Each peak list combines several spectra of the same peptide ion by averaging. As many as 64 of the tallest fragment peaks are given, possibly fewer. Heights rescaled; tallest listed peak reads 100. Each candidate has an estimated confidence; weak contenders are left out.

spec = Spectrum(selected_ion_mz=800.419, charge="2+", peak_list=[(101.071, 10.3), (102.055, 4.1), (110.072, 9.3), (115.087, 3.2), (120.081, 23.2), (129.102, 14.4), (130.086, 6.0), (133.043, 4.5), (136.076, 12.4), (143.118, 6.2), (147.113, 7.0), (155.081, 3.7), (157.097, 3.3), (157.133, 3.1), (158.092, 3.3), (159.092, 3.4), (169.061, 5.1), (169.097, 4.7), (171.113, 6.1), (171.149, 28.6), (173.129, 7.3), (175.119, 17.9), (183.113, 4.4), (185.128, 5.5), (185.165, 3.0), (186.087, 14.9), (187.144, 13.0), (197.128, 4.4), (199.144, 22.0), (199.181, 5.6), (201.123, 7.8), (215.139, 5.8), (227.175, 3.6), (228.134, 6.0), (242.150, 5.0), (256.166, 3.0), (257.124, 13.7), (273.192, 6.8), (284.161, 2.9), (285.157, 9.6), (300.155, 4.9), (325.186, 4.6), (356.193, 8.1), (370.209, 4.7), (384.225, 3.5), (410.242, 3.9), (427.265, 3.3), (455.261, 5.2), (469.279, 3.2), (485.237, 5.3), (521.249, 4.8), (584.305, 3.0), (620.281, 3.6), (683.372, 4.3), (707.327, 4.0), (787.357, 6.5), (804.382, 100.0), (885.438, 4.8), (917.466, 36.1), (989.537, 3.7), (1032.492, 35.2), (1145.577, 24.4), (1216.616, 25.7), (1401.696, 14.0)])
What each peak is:
175.119  y1 +R
521.249  y4 +SC[+57.0215]V
707.327  y5 +W
804.382  y6 +P
917.466  y7 +I
1032.492  y8 +D
1145.577  y9 +L
1216.616  y10 +A
1401.696  y12 +GQ
199.144  b2 +VV
256.166  b3 +G
384.225  b4 +Q
455.261  b5 +A
683.372  b7 +LD
158.092  y1-NH3
787.357  y6-NH3
171.149  a2
427.265  a5
129.102  internal-VG-CO
157.097  internal-VG
157.133  internal-AL-CO
185.128  internal-AL
186.087  internal-GQ
257.124  internal-GQA
285.157  internal-VGQ
300.155  internal-ALD
356.193  internal-VGQA
370.209  internal-GQAL
101.071  imm Q
133.043  imm C(cam)
159.092  imm W
Ranking: {"VVGQALDIPWSC[+57.0215]VR": "confident, 99%"}
PTMs: carbamidomethylation on C12; Calculated mass: 1598.8239 Da; Cleavages seen: 10 of 13; Taxon: Escherichia coli; Residues whose order the peaks leave open: S11-V13

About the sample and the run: The sample analysed here came from Escherichia coli. The fragments were produced by HCD.